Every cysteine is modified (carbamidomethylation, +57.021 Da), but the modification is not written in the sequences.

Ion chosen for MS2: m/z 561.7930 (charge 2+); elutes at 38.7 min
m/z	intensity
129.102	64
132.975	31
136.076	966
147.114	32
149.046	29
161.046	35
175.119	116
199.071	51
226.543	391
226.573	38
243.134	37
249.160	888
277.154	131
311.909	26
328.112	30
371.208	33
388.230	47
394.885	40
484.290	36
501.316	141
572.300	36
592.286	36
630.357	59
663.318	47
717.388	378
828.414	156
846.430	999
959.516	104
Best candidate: YIESELNVR
Conf.: 99%
Error: -0.2 ppm; Share of listed intensity explained: 82%; From protein: Isoleucine--tRNA ligase, cytoplasmic (FOMPIDRAFT_38640, S8DYD4)
Fragment annotation:
m/z 136.076: imm Y
m/z 175.119: y1
m/z 243.134: internal IE
m/z 249.160: a2
m/z 277.154: b2
m/z 371.208: y3-NH3
m/z 388.230: y3
m/z 484.290: y4-NH3
m/z 501.316: y4
m/z 630.357: y5
m/z 717.388: y6
m/z 828.414: y7-H2O
m/z 846.430: y7
m/z 959.516: y8

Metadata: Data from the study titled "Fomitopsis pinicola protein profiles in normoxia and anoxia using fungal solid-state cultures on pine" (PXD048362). The analysed material came from Fomitopsis pinicola. The enzyme used for digestion was trypsin. The peptides were measured on Orbitrap Exploris 480.